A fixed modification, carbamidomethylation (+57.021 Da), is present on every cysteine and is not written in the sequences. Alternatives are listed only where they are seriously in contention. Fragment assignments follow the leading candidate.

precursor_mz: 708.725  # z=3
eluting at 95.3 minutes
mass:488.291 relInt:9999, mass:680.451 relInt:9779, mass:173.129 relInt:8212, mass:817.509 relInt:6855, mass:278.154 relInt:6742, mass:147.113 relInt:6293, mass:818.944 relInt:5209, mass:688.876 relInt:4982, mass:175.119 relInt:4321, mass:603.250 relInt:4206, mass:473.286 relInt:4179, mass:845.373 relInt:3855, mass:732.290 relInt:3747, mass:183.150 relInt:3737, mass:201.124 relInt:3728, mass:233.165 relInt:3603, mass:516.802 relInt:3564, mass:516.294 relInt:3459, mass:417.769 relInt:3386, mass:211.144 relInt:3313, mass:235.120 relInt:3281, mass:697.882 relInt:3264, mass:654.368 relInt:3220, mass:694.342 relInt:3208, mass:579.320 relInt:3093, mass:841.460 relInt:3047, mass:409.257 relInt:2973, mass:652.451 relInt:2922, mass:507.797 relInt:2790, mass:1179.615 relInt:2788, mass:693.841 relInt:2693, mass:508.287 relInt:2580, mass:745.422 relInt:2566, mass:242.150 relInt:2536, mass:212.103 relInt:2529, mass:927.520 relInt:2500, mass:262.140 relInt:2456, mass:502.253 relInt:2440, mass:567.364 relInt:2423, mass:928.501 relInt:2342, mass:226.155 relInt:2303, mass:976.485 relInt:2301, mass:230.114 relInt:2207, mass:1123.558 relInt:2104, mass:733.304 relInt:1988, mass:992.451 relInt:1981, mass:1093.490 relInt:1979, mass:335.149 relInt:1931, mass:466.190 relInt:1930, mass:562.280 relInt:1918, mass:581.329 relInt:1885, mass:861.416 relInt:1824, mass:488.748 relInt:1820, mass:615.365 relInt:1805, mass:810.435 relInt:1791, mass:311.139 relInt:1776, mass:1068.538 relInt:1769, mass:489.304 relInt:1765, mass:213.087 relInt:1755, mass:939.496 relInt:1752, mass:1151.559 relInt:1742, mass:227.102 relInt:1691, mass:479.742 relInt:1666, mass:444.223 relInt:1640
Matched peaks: 147.113 y1, 278.154 y2, 488.291 y4, 1179.615 y10, 567.364 b5, 680.451 b6, 817.509 b7, 409.257 b7(2+), 473.286 b8(2+), 516.802 b9(2+), 654.368 b11(2+), 697.882 b12(2+), 818.944 b14(2+), 175.119 b3-H2O(2+), 507.797 b9-H2O(2+), 508.287 b9-NH3(2+), 581.329 b10-H2O(2+), 688.876 b12-H2O(2+), 745.422 b13-H2O(2+), 810.435 b14-NH3(2+), 652.451 a6, 173.129 int. LS-CO, 183.150 int. PL-CO, 201.124 int. LS, 211.144 int. PL, 227.102 int. EP
Hits: {"RPLSLLHQSFQSLEPIMK": "very strong"}
Monoisotopic mass: 2123.1561 Da; Bonds covered: 10 of 17; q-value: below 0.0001; Protein match: Midasin (Mdn1, A2ANY6); Location: 2032-2049; Order not fixed by the main ion series: R1-L5, F10-Q11, L13-E14, P15-I16

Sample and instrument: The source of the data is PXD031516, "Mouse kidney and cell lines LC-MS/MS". Taxon: Mus musculus. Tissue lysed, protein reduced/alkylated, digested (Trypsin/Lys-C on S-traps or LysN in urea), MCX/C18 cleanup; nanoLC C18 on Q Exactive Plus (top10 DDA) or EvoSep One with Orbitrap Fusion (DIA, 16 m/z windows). Conditions of this sample: genotype: wild type. Cleavage enzyme: trypsin. Fragmentation by HCD.